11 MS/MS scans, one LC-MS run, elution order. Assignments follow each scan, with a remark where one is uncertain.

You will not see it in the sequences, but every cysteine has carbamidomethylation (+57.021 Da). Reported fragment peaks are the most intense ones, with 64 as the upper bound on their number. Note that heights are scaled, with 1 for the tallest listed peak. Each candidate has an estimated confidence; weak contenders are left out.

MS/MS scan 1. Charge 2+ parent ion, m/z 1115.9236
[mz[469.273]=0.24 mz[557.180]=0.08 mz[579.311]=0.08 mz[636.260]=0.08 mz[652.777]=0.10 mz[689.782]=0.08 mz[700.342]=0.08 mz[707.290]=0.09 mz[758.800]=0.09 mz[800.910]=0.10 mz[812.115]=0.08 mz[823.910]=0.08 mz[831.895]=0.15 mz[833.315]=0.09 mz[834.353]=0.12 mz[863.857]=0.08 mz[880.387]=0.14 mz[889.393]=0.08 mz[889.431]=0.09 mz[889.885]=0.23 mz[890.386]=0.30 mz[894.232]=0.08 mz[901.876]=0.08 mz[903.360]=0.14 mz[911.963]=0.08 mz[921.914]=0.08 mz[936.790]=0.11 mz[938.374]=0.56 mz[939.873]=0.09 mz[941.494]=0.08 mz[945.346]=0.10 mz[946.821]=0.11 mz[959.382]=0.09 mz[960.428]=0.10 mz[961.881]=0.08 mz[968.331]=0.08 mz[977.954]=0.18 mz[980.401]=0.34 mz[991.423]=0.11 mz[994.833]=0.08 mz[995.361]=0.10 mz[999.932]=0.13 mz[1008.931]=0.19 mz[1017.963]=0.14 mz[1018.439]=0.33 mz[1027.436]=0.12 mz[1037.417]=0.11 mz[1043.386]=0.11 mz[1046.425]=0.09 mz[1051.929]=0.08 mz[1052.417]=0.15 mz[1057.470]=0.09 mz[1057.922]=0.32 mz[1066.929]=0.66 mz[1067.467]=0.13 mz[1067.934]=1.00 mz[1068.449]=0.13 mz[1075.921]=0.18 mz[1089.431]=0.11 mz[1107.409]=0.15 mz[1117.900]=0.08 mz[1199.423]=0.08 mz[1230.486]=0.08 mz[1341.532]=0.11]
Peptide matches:
1. SST(ph)PPRQS(ph)PSRSS(ph)S(ph)PQPK | 0.25
2. SST(ph)PPRQS(ph)PSRS(ph)SS(ph)PQPK | 0.20
3. S(ph)STPPRQS(ph)PSRSS(ph)S(ph)PQPK | 0.05
4. SST(ph)PPRQS(ph)PS(ph)RSSS(ph)PQPK | 0.05
5. something else | 0.45
Ions assigned (best match):
m/z 469.27: y4
m/z 1046.43: y8
m/z 1230.49: y10
m/z 938.37: y15^2+
m/z 834.35: b7
m/z 1341.53: b11
m/z 889.39: y15-98^2+
m/z 903.36: b8-98
m/z 945.35: b16-98^2+
m/z 1066.93: p-98^2+
m/z 1107.41: p-17^2+

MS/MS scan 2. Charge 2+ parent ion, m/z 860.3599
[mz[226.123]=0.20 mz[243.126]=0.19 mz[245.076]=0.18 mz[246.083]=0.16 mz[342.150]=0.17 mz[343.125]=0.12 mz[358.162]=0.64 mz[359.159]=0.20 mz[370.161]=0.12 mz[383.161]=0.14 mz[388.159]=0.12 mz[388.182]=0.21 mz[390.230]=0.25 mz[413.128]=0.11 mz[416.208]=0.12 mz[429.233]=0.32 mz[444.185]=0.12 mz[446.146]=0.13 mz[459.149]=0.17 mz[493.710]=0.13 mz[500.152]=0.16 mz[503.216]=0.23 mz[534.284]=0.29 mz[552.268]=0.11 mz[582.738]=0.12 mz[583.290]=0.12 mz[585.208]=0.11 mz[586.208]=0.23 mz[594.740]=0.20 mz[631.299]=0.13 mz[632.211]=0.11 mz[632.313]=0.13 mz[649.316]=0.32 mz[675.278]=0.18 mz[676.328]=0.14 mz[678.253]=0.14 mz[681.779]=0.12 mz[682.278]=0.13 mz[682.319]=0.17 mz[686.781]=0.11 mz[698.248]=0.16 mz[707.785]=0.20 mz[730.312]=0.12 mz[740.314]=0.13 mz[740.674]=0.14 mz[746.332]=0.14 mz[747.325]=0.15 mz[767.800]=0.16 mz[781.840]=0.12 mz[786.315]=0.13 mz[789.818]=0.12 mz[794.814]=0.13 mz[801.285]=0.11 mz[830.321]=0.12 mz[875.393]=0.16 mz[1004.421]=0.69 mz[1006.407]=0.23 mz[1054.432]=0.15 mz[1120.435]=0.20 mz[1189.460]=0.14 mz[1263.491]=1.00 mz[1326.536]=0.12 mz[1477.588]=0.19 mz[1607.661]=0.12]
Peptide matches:
1. IEDVGSDEED(-h2o)DSGKDK | 0.45
2. IEDVGSDEEDD(-h2o)SGKDK | 0.30
3. something else | 0.25
Ions assigned (best match):
m/z 390.23: y3
m/z 534.28: y5
m/z 649.32: y6
m/z 746.33: y7
m/z 1004.42: y9
m/z 1263.49: y12
m/z 681.78: y13^2+
m/z 1477.59: y14
m/z 358.16: b3
m/z 631.30: y6-18
m/z 493.71: y9-18^2+
m/z 1189.46: y11-17
m/z 594.74: y11-18^2+
m/z 794.81: y15-18^2+
m/z 388.18: int. DSGK
m/z 682.28: y13^2+ 13C

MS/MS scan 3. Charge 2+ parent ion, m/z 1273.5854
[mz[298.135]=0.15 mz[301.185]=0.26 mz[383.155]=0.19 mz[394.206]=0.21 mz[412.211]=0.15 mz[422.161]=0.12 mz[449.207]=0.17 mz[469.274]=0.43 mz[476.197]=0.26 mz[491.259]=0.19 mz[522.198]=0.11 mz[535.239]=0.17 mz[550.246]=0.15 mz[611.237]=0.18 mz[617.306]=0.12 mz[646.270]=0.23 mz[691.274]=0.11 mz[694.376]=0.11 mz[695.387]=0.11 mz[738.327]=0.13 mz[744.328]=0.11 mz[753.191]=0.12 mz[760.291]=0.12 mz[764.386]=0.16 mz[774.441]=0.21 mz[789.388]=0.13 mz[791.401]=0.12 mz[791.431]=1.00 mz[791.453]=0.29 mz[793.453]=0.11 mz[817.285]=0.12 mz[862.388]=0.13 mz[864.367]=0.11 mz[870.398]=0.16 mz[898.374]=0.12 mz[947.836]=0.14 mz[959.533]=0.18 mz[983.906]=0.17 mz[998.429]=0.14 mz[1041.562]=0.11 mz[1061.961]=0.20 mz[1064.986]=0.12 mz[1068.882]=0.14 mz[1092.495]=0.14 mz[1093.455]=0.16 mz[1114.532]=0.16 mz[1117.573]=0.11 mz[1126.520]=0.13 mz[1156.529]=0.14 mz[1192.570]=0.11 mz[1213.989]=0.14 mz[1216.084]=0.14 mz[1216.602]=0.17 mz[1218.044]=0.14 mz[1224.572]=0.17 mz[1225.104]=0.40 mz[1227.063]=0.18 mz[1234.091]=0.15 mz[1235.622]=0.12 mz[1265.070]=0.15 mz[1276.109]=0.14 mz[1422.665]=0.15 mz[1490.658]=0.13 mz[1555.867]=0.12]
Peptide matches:
1. ETTSGTSTEPVKNSS(ph)PAPPQPAPGK as its M+1 isotope | 0.55
2. ETTSGTSTEPVKNS(ph)SPAPPQPAPGK as its M+1 isotope | 0.10
3. ETTSGTSTEPVKN(deam)SS(ph)PAPPQPAPGK | 0.10
4. something else | 0.25
Ions assigned (best match):
m/z 301.19: y3
m/z 469.27: y5
m/z 694.38: y7
m/z 791.43: y8
m/z 959.53: y10
m/z 1126.52: y11
m/z 476.20: b5
m/z 646.27: b7-18
m/z 394.21: int. APPQ
m/z 491.26: int. PAPPQ

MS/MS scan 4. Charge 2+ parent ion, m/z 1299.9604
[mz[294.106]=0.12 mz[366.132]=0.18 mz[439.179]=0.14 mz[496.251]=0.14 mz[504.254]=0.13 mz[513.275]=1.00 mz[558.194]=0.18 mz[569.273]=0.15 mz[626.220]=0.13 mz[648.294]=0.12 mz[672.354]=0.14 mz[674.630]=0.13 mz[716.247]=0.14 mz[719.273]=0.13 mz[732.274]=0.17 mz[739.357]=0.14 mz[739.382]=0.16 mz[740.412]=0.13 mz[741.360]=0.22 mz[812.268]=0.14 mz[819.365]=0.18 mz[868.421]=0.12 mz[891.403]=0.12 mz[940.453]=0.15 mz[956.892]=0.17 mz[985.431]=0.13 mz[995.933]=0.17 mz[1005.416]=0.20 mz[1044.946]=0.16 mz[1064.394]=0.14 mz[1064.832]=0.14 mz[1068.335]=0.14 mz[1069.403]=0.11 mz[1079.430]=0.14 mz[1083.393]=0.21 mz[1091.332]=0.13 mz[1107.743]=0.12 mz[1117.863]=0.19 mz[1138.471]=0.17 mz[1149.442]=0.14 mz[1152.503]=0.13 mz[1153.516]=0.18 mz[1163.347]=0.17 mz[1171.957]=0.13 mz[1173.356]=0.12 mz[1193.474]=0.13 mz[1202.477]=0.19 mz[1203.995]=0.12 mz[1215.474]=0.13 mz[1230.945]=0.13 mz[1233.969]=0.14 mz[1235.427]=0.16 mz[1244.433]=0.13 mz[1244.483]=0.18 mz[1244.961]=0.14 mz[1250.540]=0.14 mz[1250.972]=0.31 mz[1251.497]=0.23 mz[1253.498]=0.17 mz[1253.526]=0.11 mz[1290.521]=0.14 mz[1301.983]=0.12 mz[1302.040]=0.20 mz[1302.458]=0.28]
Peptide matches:
1. EEGPPPPS(ph)PDGAS(ph)S(ph)DAEPEPPSGR | 0.35
2. something else | 0.65
Ions assigned:
m/z 513.28: y5
m/z 739.38: y7
m/z 868.42: y8
m/z 1235.43: y23^2+
m/z 1083.39: b10
m/z 496.25: y5-17
m/z 1290.52: y12-98
m/z 985.43: b10-98
m/z 1193.47: b12-18
m/z 1250.97: p-98^2+

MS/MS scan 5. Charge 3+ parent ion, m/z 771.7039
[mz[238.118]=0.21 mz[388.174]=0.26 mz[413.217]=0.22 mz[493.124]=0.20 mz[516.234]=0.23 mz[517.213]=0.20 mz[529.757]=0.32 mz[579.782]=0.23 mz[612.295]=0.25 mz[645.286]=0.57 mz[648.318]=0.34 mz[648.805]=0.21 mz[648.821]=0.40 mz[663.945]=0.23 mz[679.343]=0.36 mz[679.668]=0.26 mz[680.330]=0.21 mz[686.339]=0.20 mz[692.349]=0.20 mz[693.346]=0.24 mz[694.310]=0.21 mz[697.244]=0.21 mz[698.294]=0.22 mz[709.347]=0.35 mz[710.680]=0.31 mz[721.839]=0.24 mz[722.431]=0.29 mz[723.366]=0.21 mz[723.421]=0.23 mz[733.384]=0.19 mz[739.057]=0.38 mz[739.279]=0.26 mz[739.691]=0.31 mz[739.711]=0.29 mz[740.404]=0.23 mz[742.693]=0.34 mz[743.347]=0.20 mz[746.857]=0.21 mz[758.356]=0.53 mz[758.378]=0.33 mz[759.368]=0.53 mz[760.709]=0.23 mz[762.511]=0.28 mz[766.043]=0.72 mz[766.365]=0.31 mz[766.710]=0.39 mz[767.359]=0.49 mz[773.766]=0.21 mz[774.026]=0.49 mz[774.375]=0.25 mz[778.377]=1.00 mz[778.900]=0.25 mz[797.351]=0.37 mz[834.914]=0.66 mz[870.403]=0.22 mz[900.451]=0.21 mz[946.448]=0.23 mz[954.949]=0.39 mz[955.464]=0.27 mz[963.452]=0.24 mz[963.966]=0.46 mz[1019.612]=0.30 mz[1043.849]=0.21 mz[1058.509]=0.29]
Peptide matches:
1. STAQQELDGKPAS(ph)PTPVIVASH | 0.45
2. STAQQELDGKPASPT(ph)PVIVASH | 0.10
3. something else | 0.45
Ions assigned (best match):
m/z 413.22: y4
m/z 722.43: y7
m/z 579.78: y11^2+
m/z 692.35: y13^2+
m/z 778.38: y15^2+
m/z 834.91: y16^2+
m/z 742.69: y21^3+
m/z 516.23: b5
m/z 645.29: b6
m/z 758.38: b7
m/z 1058.51: b10
m/z 529.76: b10^2+
m/z 954.95: y18-17^2+
m/z 648.32: b13-98^2+
m/z 739.06: p-98^3+
m/z 766.04: p-17^3+
m/z 648.82: b13-98^2+ 13C

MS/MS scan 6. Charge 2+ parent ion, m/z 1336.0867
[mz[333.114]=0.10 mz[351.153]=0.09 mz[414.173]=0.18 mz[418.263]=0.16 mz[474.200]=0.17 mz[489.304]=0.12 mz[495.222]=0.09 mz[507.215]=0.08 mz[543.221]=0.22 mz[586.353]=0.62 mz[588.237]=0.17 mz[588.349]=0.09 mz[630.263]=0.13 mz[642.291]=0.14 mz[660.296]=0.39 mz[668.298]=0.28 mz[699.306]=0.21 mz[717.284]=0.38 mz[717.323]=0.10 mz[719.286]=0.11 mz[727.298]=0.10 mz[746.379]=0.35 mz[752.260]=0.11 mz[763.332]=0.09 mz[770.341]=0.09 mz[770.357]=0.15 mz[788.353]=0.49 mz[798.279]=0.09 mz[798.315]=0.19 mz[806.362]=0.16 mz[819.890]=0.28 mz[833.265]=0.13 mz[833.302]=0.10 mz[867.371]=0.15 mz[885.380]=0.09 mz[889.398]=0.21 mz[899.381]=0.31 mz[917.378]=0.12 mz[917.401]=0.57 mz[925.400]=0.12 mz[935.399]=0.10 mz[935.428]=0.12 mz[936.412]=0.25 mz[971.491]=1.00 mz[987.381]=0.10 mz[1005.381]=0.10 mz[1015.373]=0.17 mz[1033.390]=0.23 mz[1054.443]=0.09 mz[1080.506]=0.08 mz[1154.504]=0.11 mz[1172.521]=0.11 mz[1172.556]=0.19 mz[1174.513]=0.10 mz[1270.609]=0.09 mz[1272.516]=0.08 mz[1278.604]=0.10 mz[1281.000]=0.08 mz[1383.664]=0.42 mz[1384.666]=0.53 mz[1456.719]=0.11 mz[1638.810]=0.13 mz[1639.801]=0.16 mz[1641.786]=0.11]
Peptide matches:
1. S(ph)ISSSSFGAEPSAPGGGGSPGACPALGTK | 0.55
2. SISSSS(ph)FGAEPSAPGGGGSPGACPALGTK | 0.10
3. SISSS(ph)SFGAEPSAPGGGGSPGACPALGTK | 0.10
4. SISS(ph)SSFGAEPSAPGGGGSPGACPALGTK | 0.05
5. something else | 0.20
Ions assigned (best match):
m/z 418.26: y4
m/z 489.30: y5
m/z 586.35: y6
m/z 746.38: y7
m/z 971.49: y10
m/z 1172.56: y13
m/z 1383.66: y16
m/z 1638.81: y19
m/z 819.89: y19^2+
m/z 833.30: b8
m/z 1033.39: b10
m/z 806.36: b9-98
m/z 935.40: b10-98
m/z 1015.37: b10-18
m/z 1005.38: a10
m/z 1384.67: y16 13C
m/z 1639.80: y19 13C

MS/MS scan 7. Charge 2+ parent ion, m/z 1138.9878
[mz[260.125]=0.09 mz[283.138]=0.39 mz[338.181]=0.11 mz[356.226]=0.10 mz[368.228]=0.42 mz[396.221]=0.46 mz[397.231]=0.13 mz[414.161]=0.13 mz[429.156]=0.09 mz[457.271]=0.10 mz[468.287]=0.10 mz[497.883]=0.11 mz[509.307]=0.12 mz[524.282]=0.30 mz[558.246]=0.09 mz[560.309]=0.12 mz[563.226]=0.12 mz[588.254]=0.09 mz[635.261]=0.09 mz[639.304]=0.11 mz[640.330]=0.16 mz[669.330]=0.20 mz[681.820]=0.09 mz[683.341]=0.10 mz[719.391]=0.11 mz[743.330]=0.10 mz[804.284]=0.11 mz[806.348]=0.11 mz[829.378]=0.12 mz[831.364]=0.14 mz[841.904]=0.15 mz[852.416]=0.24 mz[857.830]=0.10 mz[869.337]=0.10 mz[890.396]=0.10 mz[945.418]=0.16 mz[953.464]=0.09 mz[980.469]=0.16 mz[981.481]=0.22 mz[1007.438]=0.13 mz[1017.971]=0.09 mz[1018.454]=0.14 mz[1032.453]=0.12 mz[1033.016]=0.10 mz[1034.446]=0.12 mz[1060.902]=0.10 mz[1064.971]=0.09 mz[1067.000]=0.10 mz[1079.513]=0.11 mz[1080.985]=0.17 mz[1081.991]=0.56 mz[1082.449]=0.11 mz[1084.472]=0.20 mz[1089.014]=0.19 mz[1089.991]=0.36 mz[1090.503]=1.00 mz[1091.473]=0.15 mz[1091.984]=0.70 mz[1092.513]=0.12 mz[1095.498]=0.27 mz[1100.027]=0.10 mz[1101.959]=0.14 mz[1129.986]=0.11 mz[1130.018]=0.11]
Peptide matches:
1. PGQLICCSS(ph)VDQVNDSVYR | 0.55
2. PGQLICCS(ph)SVDQVNDSVYR | 0.40
Ions assigned (best match):
m/z 338.18: y2
m/z 524.28: y4
m/z 639.30: y5
m/z 852.42: y7
m/z 980.47: y8
m/z 1095.50: y9
m/z 283.14: b3
m/z 396.22: b4
m/z 509.31: b5
m/z 669.33: b6
m/z 829.38: b7
m/z 1084.47: b10-98
m/z 368.23: a4
m/z 1089.99: p-98^2+
m/z 1129.99: p-18^2+

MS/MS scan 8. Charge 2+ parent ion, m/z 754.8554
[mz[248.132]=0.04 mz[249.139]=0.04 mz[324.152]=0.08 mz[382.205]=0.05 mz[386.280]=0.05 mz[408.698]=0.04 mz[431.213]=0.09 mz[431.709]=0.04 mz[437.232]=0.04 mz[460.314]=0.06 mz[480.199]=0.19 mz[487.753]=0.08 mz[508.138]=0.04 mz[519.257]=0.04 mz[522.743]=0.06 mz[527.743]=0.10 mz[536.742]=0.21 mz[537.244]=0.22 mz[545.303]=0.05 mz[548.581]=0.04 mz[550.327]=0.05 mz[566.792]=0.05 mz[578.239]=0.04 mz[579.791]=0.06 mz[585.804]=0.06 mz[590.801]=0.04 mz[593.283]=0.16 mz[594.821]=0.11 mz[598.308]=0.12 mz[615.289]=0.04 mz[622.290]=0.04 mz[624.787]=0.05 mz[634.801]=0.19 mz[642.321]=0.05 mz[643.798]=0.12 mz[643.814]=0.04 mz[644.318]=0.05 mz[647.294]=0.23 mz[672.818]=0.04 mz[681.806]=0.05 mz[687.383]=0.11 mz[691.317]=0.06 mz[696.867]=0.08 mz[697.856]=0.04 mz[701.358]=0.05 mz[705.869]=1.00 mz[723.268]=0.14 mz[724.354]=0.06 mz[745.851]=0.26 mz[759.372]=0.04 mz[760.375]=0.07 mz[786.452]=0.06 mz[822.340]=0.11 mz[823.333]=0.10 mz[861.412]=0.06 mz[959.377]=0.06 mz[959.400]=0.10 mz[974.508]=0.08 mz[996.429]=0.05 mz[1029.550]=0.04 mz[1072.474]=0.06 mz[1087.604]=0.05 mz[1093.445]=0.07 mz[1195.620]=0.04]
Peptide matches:
1. KSPS(ph)AGDVHILTGF | 0.98
Formula: C64H102N17O23P; Peptide ends: one end was not made by the enzyme
Ions assigned:
m/z 324.15: y3
m/z 437.23: y4
m/z 550.33: y5
m/z 687.38: y6
m/z 786.45: y7
m/z 1029.55: y10
m/z 647.29: y12^2+
m/z 723.27: b7
m/z 822.34: b8
m/z 959.40: b9
m/z 480.20: b9^2+
m/z 1072.47: b10
m/z 536.74: b10^2+
m/z 593.28: b11^2+
m/z 643.81: b12^2+
m/z 1195.62: y12-98
m/z 598.31: y12-98^2+
m/z 681.81: y13-18^2+
m/z 382.21: b4-98
m/z 724.35: b8-98
m/z 861.41: b9-98
m/z 431.21: b9-98^2+
m/z 974.51: b10-98
m/z 487.75: b10-98^2+
m/z 527.74: b10-18^2+
m/z 1087.60: b11-98
m/z 594.82: b12-98^2+
m/z 634.80: b12-18^2+
m/z 705.87: p-98^2+
m/z 745.85: p-18^2+
m/z 508.14: int. PS(ph)AGD
m/z 537.24: b10^2+ 13C
m/z 644.32: b12^2+ 13C

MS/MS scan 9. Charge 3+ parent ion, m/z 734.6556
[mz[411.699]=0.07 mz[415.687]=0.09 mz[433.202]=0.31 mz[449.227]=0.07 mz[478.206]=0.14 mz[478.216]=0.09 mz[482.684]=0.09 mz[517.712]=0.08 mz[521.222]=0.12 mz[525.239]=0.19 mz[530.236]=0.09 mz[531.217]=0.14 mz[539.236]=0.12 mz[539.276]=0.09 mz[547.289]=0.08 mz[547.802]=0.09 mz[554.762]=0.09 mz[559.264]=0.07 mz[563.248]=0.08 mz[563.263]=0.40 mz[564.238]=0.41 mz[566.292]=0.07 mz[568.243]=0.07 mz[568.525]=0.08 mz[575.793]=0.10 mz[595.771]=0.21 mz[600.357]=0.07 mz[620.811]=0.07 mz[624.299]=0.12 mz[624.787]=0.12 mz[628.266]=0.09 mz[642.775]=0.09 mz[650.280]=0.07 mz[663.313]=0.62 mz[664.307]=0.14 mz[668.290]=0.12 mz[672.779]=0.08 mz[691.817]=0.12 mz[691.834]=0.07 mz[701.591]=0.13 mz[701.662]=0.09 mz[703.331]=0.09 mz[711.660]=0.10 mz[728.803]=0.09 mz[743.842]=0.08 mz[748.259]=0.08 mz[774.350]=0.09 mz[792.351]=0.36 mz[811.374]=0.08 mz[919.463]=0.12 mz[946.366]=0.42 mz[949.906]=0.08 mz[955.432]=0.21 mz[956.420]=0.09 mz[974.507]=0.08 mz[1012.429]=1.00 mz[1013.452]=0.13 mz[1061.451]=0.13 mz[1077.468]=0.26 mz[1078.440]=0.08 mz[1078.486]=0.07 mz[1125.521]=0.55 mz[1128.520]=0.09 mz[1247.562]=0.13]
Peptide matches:
1. EDRPST(ph)PTILGYEVMEER | 0.50
2. EDRPS(ph)TPTILGYEVMEER | 0.50
Ions assigned (best match):
m/z 433.20: y3
m/z 564.24: y4
m/z 663.31: y5
m/z 792.35: y6
m/z 955.43: y7
m/z 478.22: y7^2+
m/z 1012.43: y8
m/z 1125.52: y9
m/z 563.26: y9^2+
m/z 482.68: b8^2+
m/z 1077.47: b9
m/z 539.24: b9^2+
m/z 595.77: b10^2+
m/z 1247.56: b11
m/z 624.30: b11^2+
m/z 949.91: b16^2+
m/z 774.35: y6-18
m/z 554.76: y9-17^2+
m/z 568.24: b5-17
m/z 668.29: b6-98
m/z 748.26: b6-18
m/z 946.37: b8-18
m/z 530.24: b9-18^2+
m/z 811.37: b14-17^2+

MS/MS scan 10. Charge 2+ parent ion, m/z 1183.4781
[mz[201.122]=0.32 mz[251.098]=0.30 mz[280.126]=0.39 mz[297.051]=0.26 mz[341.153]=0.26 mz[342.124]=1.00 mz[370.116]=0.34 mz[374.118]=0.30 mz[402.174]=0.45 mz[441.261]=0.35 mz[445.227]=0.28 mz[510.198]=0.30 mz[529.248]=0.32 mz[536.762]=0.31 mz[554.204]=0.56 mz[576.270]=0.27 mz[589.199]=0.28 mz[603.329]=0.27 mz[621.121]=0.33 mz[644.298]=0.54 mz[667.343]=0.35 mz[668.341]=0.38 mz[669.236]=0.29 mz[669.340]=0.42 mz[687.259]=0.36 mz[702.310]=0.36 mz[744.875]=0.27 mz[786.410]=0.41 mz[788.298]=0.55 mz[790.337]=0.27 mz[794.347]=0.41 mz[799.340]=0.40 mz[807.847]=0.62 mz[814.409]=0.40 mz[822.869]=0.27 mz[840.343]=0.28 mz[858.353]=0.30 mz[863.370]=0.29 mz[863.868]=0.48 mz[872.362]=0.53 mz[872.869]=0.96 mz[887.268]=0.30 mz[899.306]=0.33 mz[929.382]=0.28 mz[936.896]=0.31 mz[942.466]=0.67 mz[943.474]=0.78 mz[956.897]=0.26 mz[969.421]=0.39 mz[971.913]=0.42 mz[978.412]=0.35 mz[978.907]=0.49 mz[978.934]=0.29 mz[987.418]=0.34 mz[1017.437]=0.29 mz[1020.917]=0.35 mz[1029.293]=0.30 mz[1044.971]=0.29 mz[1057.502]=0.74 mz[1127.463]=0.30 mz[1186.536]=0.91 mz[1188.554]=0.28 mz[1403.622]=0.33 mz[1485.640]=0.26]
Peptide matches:
1. SLLSHEFQDETDT(ph)EEETLY | 0.70
2. SLLSHEFQDET(ph)DTEEETLY | 0.25
Ions assigned (best match):
m/z 201.12: b2
m/z 667.34: b6
m/z 814.41: b7
m/z 942.47: b8
m/z 1057.50: b9
m/z 529.25: b9^2+
m/z 1186.54: b10
m/z 644.30: b11^2+
m/z 1485.64: b13-98
m/z 807.85: b14-98^2+
m/z 872.36: b15-98^2+
m/z 936.90: b16-98^2+
m/z 987.42: b17-98^2+
m/z 786.41: a7
m/z 872.87: b15-98^2+ 13C
m/z 943.47: b8 13C

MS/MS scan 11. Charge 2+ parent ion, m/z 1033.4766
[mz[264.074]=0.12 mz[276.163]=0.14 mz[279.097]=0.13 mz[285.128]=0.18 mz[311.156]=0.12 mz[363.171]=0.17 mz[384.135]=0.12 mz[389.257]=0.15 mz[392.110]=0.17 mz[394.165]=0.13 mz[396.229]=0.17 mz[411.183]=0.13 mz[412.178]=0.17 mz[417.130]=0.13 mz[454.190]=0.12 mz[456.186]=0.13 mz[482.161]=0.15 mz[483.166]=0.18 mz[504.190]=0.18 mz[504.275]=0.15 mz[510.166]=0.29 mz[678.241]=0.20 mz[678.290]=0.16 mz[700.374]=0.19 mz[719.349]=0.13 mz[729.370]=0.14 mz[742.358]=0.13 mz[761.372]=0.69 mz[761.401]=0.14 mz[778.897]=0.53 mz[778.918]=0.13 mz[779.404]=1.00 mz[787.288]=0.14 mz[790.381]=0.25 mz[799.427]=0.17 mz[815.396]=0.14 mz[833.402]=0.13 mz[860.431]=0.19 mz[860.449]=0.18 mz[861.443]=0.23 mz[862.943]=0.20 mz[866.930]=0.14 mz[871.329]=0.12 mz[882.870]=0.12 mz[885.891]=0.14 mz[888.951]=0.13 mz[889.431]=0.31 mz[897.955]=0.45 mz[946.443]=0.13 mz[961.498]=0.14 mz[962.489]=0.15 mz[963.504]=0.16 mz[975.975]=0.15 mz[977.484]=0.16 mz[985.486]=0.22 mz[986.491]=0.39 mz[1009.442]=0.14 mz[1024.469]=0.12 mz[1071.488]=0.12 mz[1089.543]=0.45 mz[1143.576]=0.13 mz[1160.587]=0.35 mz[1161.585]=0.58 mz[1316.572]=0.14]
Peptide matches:
1. SSS(ph)PAPADIAQTVQEDLRT | 0.80
2. S(ph)SSPAPADIAQTVQEDLRT | 0.15
3. SS(ph)SPAPADIAQTVQEDLRT | 0.05
Ions assigned (best match):
m/z 276.16: y2
m/z 389.26: y3
m/z 504.28: y4
m/z 761.37: y6
m/z 860.45: y7
m/z 961.50: y8
m/z 1089.54: y9
m/z 1160.59: y10
m/z 778.90: y14^2+
m/z 862.94: y16^2+
m/z 946.44: y17^2+
m/z 510.17: b5
m/z 678.24: b7
m/z 1143.58: y10-17
m/z 412.18: b5-98
m/z 482.16: a5
m/z 1024.47: p-18^2+
m/z 779.40: y14^2+ 13C

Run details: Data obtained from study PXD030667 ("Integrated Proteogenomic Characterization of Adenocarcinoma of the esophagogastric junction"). Sample from Homo sapiens. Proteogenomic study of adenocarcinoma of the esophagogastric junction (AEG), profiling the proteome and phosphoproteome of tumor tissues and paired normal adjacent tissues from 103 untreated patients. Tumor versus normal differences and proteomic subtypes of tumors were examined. For digestion, trypsin was used. Instrument used: autoflex.